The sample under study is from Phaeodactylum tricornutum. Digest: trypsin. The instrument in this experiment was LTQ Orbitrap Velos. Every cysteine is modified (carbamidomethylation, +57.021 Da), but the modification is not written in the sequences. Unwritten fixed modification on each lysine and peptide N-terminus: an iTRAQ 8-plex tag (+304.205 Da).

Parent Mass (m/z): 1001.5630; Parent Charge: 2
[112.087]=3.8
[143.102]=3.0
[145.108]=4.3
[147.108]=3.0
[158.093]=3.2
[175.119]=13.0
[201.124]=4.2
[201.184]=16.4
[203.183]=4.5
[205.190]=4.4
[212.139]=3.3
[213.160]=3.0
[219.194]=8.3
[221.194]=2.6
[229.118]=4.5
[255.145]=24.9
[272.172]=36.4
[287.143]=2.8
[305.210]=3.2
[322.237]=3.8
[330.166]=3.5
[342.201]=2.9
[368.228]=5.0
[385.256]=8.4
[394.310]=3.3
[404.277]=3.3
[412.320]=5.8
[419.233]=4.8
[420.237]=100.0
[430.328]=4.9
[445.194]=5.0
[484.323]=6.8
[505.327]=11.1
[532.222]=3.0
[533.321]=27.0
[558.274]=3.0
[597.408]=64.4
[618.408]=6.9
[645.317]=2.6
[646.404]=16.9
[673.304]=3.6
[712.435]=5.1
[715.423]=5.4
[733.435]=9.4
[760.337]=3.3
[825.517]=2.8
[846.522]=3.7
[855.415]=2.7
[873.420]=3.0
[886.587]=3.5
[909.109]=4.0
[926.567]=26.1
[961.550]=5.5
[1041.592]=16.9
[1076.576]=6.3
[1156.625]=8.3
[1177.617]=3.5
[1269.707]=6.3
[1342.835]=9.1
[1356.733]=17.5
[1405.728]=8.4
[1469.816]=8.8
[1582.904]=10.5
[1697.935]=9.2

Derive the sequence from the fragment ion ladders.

The neutral mass of the precursor (m/z 1001.5630, 2+) is 2001.111 Da.

For the y series, read from the C-terminus and start from water plus a proton (19.018):
y1 175.119: +156.101 = R
y2 272.172: +97.053 = P
y3 385.256: +113.084 = L/I
y4 484.323: +99.067 = V
y5 597.408: +113.085 = L/I
y6 712.435: +115.027 = D
y7 825.517: +113.082 = L/I
y8 926.567: +101.050 = T
y9 1041.592: +115.025 = D
y10 1156.625: +115.033 = D
y11 1269.707: +113.082 = L/I
y12 1356.733: +87.026 = S
y13 1469.816: +113.083 = L/I
y14 1582.904: +113.088 = L/I
Gap from the last y ion to MH+: 419.21 = D with the terminal +304.21

Reading from the N-terminal end, the b series starts at a proton (1.007):
b1 420.237: +419.230 = D with the terminal +304.21
b2 533.321: +113.084 = L/I
b3 646.404: +113.083 = L/I
b4 733.435: +87.031 = S
b5 846.522: +113.087 = L/I
b6 961.550: +115.028 = D
b7 1076.576: +115.026 = D
b8 1177.617: +101.041 = T
b10 1405.728: +228.111 = tentatively D + L/I, or E + V, or M + P, order unknown

Matched peptide: DLLSLDDTIDLVIPR. Calculated mass: 2001.130 Da. These steps cannot tell L from I.

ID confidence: 99%
Fragment annotation: 420.237: b1 | 597.408: y5 | 272.172: y2 | 533.321: b2 | 926.567: y8 | 255.145: y2-NH3 | 1356.733: y12 | 1041.592: y9 | 646.404: b3 | 175.119: y1 | 505.327: a2 | 1582.904: y14 | 733.435: b4 | 1469.816: y13 | 385.256: y3 | 1405.728: b10 | 1156.625: y10 | 618.408: a3 | 484.323: y4 | 1076.576: b7 | 1269.707: y11 | 961.550: b6 | 715.423: b4-H2O | 712.435: y6 | 445.194: internal LDDT | 368.228: y3-NH3 | 229.118: internal LD | 201.124: internal LS | 112.087: imm. R-NH3 | 846.522: b5 | 1177.617: b8 | 330.166: internal DTI | 158.093: y1-NH3 | 305.210: tag ion | 213.160: internal LV | 342.201: internal IDL | 825.517: y7